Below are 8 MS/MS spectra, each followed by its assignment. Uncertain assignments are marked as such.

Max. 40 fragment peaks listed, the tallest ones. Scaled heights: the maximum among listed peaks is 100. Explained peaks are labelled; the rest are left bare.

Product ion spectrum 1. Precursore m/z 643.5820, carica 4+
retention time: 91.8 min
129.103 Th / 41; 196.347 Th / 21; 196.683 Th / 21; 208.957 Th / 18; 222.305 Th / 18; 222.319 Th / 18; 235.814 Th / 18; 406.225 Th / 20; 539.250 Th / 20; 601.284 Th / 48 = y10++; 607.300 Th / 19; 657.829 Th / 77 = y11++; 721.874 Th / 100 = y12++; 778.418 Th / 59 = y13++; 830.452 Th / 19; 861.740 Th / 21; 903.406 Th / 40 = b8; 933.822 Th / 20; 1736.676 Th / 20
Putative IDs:
  DRAQFNGNLIKIFSGEYERARS (0.60)

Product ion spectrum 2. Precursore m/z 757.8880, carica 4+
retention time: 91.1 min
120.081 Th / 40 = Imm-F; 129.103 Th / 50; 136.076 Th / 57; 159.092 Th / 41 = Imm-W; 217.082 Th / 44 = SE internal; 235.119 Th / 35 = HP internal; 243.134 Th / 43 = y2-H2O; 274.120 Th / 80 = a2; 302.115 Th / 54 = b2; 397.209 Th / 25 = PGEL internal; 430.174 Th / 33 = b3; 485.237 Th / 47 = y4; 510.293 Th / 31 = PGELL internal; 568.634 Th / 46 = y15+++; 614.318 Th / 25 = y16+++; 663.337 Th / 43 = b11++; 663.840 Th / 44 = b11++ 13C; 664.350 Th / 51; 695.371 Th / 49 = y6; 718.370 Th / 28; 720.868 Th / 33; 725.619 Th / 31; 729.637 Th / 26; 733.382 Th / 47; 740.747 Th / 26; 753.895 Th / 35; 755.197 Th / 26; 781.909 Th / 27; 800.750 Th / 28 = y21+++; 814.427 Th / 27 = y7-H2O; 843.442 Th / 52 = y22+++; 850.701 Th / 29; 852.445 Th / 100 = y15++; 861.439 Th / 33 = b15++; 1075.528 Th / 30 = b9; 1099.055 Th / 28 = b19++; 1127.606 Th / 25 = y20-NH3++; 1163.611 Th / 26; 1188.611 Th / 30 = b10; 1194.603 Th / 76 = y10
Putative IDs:
  DWQAKEGLFIHPGELLPHQHPIHSEL (0.90)
Mods: none
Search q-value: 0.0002

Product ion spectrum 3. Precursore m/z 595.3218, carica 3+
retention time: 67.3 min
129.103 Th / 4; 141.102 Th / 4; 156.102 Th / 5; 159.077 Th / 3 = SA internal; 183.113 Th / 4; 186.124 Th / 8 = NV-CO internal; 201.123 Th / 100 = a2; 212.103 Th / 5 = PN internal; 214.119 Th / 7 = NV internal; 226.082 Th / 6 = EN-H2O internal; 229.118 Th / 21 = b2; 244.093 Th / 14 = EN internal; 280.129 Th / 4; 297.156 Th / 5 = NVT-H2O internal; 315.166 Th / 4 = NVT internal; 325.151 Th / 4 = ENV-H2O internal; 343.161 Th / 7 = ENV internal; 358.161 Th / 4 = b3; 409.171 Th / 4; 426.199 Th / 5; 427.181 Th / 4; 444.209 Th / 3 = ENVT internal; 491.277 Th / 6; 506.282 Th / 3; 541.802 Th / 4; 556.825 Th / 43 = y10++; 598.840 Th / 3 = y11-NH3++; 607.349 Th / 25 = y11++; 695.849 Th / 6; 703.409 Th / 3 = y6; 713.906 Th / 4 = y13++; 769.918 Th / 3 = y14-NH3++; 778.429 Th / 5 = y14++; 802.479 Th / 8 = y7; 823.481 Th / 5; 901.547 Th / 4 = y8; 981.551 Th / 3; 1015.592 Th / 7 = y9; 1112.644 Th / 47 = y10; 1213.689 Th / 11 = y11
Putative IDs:
  DIENVTPNVVREKSAI (0.99)
Mods: none
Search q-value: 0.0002

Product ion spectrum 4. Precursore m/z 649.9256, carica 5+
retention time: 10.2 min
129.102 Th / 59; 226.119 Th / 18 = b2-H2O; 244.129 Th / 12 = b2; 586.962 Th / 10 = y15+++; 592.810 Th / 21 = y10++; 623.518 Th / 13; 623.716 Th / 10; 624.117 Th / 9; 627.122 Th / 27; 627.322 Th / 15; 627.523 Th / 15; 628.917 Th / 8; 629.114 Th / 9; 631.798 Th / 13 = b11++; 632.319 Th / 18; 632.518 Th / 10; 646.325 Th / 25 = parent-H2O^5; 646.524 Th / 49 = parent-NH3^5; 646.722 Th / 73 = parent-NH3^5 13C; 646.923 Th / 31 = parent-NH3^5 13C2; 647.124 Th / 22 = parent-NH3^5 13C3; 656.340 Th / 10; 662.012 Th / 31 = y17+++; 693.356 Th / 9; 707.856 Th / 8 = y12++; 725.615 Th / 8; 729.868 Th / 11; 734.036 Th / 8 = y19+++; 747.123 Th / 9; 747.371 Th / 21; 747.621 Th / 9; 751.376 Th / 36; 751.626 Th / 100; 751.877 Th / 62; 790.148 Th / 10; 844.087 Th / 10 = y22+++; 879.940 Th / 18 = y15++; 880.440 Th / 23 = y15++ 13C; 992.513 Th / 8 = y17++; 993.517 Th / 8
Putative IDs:
  DKSEQKSDKSEPKSEKTEHRSERAETKA (0.90)
Mods: none
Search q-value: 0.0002

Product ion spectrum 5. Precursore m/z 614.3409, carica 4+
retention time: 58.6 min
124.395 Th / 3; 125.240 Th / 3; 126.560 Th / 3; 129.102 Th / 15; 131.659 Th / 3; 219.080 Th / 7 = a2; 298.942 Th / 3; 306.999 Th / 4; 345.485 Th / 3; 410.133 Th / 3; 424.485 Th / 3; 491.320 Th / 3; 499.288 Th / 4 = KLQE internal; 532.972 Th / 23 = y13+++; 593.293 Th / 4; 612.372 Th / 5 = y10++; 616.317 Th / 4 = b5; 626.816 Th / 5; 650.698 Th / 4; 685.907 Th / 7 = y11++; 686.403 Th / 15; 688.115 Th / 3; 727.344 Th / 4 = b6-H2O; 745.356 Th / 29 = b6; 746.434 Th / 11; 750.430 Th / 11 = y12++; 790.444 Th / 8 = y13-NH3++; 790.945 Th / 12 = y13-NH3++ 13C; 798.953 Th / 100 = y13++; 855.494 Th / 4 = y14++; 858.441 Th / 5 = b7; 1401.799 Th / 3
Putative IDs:
  DMKLQEIPEFHARKIVREKS (0.90)
Mods: none
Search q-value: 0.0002

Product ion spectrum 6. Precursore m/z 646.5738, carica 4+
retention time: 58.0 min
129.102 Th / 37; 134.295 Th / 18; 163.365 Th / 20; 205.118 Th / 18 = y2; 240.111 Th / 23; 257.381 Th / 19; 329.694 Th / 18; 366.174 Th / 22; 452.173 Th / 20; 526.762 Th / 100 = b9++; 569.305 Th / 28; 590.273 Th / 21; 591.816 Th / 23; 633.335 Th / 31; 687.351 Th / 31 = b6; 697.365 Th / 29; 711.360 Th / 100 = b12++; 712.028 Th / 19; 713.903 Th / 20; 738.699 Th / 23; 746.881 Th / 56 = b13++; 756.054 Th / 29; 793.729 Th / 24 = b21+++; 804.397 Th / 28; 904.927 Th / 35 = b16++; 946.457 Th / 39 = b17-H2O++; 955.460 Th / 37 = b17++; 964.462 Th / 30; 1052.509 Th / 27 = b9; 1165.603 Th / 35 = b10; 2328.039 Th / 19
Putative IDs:
  DSNTLRIHDIQQANSDTKLNNVS (0.90)
Mods: none
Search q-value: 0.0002

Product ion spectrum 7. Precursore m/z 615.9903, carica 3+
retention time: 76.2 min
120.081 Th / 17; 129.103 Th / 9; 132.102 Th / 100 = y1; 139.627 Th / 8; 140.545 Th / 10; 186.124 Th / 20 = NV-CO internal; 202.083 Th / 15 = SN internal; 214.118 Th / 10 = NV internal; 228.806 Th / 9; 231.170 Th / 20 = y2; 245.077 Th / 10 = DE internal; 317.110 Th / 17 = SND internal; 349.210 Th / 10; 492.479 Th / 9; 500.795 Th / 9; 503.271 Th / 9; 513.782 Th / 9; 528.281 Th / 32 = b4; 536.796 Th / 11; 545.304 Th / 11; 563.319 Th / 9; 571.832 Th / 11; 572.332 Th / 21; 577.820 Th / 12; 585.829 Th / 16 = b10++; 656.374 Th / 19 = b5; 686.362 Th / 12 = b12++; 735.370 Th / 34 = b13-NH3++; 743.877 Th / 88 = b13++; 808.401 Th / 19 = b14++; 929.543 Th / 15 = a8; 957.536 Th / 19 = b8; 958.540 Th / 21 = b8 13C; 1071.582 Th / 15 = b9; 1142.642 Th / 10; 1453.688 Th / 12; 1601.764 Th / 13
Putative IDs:
  (ac)-SERLKSTINVSNDEVI (0.99)
Mods: acetylation on the N-terminus
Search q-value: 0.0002

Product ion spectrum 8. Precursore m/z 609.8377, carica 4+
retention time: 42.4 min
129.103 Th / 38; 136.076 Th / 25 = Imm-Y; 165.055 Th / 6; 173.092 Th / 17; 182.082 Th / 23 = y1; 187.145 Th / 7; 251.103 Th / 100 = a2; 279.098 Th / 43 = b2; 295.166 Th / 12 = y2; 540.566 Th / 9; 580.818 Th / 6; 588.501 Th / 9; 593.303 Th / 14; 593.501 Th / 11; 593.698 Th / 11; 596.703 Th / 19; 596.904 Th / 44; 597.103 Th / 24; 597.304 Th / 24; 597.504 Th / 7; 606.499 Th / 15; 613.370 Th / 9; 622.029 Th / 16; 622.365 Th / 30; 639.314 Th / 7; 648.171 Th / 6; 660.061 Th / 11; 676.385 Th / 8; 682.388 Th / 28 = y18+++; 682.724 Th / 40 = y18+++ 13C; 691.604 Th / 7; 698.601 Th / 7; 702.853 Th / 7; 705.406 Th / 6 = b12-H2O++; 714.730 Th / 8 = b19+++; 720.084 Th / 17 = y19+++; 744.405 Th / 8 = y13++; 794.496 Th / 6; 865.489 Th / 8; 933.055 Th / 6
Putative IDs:
  DYITSKKLHVKNTGKNDKALY (0.90)
Mods: none
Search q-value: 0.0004

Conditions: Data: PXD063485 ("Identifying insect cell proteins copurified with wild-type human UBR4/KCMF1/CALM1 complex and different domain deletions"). The sample material stems from Trichoplusia ni. The sample: strain: High Five cells; material: purified recombinant human UBR4/KCMF1/CALM1 complex with copurified insect proteins; extract: HisTrap affinity and size-exclusion purification. Peptides were produced with Asp-N as the protease. Run on Orbitrap Exploris 480, fragmented with HCD.